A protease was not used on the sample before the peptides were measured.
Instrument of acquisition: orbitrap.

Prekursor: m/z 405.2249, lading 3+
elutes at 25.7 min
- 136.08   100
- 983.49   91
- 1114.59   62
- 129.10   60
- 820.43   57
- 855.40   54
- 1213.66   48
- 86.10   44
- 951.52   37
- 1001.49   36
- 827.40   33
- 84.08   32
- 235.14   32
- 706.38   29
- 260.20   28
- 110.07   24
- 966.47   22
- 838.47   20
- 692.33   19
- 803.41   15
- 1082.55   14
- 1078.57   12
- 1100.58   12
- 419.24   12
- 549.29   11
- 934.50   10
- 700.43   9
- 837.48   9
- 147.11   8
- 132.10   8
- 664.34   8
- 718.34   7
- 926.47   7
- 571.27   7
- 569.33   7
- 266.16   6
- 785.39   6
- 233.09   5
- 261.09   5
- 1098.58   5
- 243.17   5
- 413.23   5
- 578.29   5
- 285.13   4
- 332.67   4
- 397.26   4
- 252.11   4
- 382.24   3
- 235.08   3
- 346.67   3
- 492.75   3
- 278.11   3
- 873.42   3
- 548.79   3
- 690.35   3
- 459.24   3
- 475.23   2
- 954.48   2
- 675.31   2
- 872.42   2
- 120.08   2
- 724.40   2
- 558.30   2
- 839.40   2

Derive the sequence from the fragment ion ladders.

The precursor ion at m/z 405.2249 carries charge 3+, so its neutral mass is 1212.653 Da.

y series, read from the C-terminus, beginning at water plus a proton (19.018):
y1 132.10: +113.08 = L/I
y2 260.20: +128.10 = K
y3 397.26: +137.06 = H
y5 700.43: +303.17 = a gap (could be F + R, in either order)
y6 837.48: +137.05 = H
y7 951.52: +114.04 = N
y8 1114.59: +163.07 = Y
Last y -> MH+ (whole peptide): 99.07 = V

The steps fix VYNH[303.17]HKL, where a mass stands for residues that they leave open. L = Leu or Ile.

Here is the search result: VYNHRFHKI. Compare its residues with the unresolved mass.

The gap of 303.17 is RF, calculated 303.170.
The whole peptide comes to 1212.652 Da, against 1212.653 measured.

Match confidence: confident, 99%
Annotated peaks:
ion	m/z
y1	132.10
y2	260.20
y3	397.26
y5	700.43
y6	837.48
y6^2	419.24
y7	951.52
y8	1114.59
b7	954.48
b8	1082.55
y2-17	243.17
y7-17	934.50
y8-17^2	549.29
a2	235.14
a7	926.47
p	1213.66
FHK internal	413.23
RFHK internal	569.33
YNHR internal	571.27
HRFH internal	578.29
immonium K-17	84.08
immonium L/I	86.10
immonium H	110.07
immonium F	120.08
immonium Y	136.08